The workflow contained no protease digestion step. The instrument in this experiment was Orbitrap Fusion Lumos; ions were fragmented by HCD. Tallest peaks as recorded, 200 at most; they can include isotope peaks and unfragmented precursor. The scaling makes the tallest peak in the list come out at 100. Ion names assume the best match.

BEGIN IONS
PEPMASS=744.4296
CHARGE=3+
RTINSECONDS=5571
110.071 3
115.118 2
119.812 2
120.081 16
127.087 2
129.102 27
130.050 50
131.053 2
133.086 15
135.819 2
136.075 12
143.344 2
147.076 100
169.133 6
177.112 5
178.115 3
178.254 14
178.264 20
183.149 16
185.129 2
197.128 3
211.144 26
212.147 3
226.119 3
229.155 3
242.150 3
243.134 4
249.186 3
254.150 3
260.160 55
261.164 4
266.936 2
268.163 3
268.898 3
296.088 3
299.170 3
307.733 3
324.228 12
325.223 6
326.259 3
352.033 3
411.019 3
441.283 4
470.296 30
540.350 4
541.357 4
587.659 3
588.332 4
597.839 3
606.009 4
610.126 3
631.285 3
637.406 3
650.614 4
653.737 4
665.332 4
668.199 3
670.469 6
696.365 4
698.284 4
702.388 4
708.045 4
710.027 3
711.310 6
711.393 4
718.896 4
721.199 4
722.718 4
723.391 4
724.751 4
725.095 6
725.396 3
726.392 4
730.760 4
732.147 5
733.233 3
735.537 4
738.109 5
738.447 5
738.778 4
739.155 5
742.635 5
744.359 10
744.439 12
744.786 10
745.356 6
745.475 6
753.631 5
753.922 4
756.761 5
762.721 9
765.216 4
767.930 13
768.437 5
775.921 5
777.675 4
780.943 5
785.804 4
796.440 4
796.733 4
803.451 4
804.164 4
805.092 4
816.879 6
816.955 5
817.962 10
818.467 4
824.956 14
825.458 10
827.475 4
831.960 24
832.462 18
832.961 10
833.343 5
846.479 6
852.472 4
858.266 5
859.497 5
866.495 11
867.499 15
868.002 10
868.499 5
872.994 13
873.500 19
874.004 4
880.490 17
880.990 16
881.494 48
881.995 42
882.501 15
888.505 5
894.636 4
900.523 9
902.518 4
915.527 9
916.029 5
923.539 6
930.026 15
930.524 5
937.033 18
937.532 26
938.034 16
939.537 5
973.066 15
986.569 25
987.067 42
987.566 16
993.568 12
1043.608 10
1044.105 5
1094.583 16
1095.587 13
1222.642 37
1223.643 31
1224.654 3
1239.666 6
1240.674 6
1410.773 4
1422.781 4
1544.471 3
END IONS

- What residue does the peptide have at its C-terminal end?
  The residue is glutamine (Q).

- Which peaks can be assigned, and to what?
  147.076 [y1], 260.160 [y2], 470.296 [y4], 254.150 [b3], 696.365 [b7], 1094.583 [b10], 1222.642 [b11], 711.393 [b13 2+], 767.930 [b14 2+], 796.440 [b15 2+], 831.960 [b16 2+], 881.494 [b17 2+], 930.026 [b18 2+], 986.569 [b19 2+], 130.050 [y1-NH3], 242.150 [y2-H2O], 243.134 [y2-NH3], 702.388 [b13-H2O 2+], 872.994 [b17-NH3 2+], 129.102 [a2], 169.133 [internal-PV-CO], 183.149 [internal-PL-CO], 185.129 [internal-AI], 197.128 [internal-PV], 211.144 [internal-PL], 268.163 [internal-AVP], 324.228 [internal-PLI], 441.283 [internal-LQKA], 131.053 [y1-NH3 13C], 212.147 [internal-PL 13C], 261.164 [y2 13C], 768.437 [b14 2+ 13C], 832.462 [b16 2+ 13C], 832.961 [b16 2+ 13C2], 873.500 [b17-NH3 2+ 13C], 874.004 [b17-NH3 2+ 13C2], 881.995 [b17 2+ 13C], 882.501 [b17 2+ 13C2], 930.524 [b18 2+ 13C], 987.067 [b19 2+ 13C], 987.566 [b19 2+ 13C2], 1095.587 [b10 13C], 1223.643 [b11 13C], 1224.654 [b11 13C2]

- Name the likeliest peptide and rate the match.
  VGPVDEVRELQKAIGAVPLIQ
Assignment confidence: near certain, 99%

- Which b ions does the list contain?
  b3, b7, b10, b11, b13, b14, b15, b16, b17, b18 and b19.

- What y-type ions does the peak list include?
  y1, y2 and y4.